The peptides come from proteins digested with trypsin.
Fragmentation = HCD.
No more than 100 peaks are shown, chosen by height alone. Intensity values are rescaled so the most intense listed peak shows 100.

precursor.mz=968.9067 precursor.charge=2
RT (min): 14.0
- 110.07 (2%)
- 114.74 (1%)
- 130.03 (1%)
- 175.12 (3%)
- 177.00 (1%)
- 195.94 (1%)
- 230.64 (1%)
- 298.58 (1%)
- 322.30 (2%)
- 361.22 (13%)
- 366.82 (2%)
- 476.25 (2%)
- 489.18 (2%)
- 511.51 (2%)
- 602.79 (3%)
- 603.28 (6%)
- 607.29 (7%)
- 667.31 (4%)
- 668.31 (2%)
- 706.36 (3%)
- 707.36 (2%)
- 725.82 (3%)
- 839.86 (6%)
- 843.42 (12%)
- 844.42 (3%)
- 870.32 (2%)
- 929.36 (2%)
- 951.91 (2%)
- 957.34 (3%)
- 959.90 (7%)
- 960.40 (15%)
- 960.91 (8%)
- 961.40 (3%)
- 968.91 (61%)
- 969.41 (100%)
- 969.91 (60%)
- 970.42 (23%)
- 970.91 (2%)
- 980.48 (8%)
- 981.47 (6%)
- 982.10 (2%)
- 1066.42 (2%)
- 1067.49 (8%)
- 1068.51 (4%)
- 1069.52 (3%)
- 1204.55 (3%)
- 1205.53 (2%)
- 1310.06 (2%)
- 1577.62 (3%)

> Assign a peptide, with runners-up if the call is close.
[+42.0106]-TDTEDEHSHHVMDSVR [99%]

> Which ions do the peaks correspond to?
mz,ion
969.41,precursor++ M+1
968.91,precursor++
969.91,precursor++ M+2
970.42,precursor++ M+3
960.40,precursor-NH3++
361.22,y(3)
843.42,y(7)
1067.49,y(9)
960.91,precursor-NH3++ M+1
980.48,y(8)
959.90,precursor-H2O++
607.29,y(5)
839.86,y(14)++
667.31,y(11)++
844.42,y(7) M+1
706.36,y(6)
602.79,y(10)++
957.34,b(8)
175.12,y(1)
1204.55,y(10)
870.32,b(7)
707.36,y(6) M+1
476.25,y(4)
110.07,imm(H)
489.18,b(4)

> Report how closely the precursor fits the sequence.
The theoretical m/z is 968.9081, which gives an error of -1.5 ppm.

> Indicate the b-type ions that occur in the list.
b4, b7 and b8.